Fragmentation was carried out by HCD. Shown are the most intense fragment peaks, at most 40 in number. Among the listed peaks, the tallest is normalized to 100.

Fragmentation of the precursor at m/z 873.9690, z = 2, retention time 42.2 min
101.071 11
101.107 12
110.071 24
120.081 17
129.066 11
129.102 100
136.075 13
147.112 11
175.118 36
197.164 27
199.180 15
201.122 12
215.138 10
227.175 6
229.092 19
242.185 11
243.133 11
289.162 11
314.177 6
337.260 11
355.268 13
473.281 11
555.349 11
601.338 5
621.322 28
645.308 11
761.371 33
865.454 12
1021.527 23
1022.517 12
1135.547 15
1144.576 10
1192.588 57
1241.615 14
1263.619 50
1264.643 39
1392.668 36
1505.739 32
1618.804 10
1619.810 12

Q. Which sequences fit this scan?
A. KLLEAGNFIC(+57.02)QALNR
Assignment confidence: confident, 99%
Close rivals: none

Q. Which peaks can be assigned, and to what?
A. [(1192.588, "y10"), (1263.619, "y11"), (1392.668, "y12"), (175.118, "y1"), (761.371, "y6"), (1505.739, "y13"), (1021.527, "y8"), (120.081, "F immonium"), (199.180, "internal LL-CO"), (1135.547, "y9"), (355.268, "b3"), (101.107, "a1"), (865.454, "prec-NH3^2"), (289.162, "y2"), (129.066, "internal AG"), (243.133, "internal LE"), (555.349, "b5"), (473.281, "y4"), (337.260, "b3-H2O"), (242.185, "b2"), (101.071, "Q immonium"), (215.138, "internal LE-CO"), (227.175, "internal LL"), (601.338, "y5")]